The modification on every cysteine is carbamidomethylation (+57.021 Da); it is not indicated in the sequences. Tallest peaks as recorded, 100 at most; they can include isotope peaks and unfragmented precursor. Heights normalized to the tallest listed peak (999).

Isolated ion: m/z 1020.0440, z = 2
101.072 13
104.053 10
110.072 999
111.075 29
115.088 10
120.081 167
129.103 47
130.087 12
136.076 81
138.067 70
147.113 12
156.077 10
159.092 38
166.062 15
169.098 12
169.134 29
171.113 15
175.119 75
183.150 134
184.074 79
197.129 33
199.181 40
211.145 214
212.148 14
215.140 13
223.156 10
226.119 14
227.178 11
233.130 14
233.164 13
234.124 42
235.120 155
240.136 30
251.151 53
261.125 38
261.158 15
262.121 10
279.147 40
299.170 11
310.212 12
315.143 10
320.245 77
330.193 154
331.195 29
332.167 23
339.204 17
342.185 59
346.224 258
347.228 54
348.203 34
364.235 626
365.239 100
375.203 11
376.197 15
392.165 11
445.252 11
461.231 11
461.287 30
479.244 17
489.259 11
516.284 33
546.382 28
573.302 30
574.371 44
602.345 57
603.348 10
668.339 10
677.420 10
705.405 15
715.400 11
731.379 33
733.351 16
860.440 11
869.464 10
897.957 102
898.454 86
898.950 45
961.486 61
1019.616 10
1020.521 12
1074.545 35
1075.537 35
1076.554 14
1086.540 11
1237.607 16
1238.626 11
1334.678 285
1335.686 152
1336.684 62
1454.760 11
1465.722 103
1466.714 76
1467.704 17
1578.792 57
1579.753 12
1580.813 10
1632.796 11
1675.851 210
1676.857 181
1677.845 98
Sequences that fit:
1) LLHPIMPYITEELWQR [0.99]
Bond coverage: 13 of 15 | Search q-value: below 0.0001 | Protein match: Valine--tRNA ligase, mitochondrial (cyt-20, P28350) | Taxon: Neurospora crassa | Neutral mass: 2038.073 Da | Residues whose order the peaks leave open: W14-Q15
Interpreted peaks: 101.072: immonium Q; 104.053: immonium M; 110.072: immonium H; 111.075: immonium H+i; 136.076: immonium Y; 159.092: immonium W; 175.119: y1; 183.150: int PI-CO; 197.129: int IT-H2O; 199.181: a2; 211.145: int PI; 212.148: int PI+i; 215.140: int IT; 223.156: int LH-CO; 227.178: b2; 233.130: int PY-CO; 235.120: int HP; 251.151: int LH; 261.125: int PY; 315.143: int WQ; 342.185: int PIM; 346.224: b3-H2O; 347.228: b3-H2O+i; 348.203: int LHP; 364.235: b3; 365.239: b3+i; 392.165: int MPY; 461.287: b4; 479.244: int HPIM; 489.259: y3; 574.371: b5; 602.345: y4; 603.348: y4+i; 677.420: a6; 705.405: b6; 731.379: y5; 733.351: y11^2; 860.440: y6; 897.957: y14-H2O^2; 898.454: y14-H2O^2+i; 898.950: y14-H2O^2+2i; 961.486: y7; 1074.545: y8; 1237.607: y9; 1334.678: y10; 1335.686: y10+i; 1336.684: y10+2i; 1465.722: y11; 1466.714: y11+i; 1578.792: y12; 1675.851: y13; 1676.857: y13+i

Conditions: The sample comes from Neurospora crassa. Experimental condition: strain: FGSC 2489; genotype: wild type; medium: Vogel's salts, pre-grown on 2% sucrose; treatment: D-xylose; dose: 2 mM; time: 2 minute. Digestion of the proteins employed trypsin. Measurements were performed with Q Exactive as the instrument.